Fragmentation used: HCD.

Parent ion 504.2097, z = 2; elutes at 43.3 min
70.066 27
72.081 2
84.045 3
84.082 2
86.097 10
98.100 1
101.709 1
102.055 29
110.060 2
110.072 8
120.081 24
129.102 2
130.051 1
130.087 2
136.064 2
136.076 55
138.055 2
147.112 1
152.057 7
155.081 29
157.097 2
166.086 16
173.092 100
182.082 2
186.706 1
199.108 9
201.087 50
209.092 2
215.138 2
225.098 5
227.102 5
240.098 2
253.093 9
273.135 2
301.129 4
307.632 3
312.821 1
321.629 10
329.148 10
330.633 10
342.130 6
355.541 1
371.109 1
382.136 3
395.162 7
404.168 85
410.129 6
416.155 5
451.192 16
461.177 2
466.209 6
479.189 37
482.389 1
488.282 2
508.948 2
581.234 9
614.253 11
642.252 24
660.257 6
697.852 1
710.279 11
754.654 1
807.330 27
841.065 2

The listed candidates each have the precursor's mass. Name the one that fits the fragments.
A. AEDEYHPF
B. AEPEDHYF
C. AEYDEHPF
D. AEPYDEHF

The answer is B. The counts of b and y ions that match are 4 for A, 8 for B, 4 for C and 5 for D.

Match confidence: 0.99
Interpreted peaks: Imm-P = 70.066, Imm-E-H2O = 84.045, Imm-E = 102.055, Imm-H = 110.072, Imm-F = 120.081, Imm-Y = 136.076, y1 = 166.086, a2 = 173.092, internal-EP-CO = 199.108, b2 = 201.087, internal-EP-H2O = 209.092, internal-DH-CO = 225.098, internal-EP = 227.102, internal-DH = 253.093, internal-HY-CO = 273.135, internal-HY = 301.129, y2 = 329.148, internal-PED = 342.130, internal-EDH = 382.136, y6-H2O²⁺ = 395.162, y6²⁺ = 404.168, internal-DHY = 416.155, y3 = 466.209, internal-PEDH = 479.189, y4 = 581.234, internal-PEDHY = 642.252, y5 = 710.279, y6 = 807.330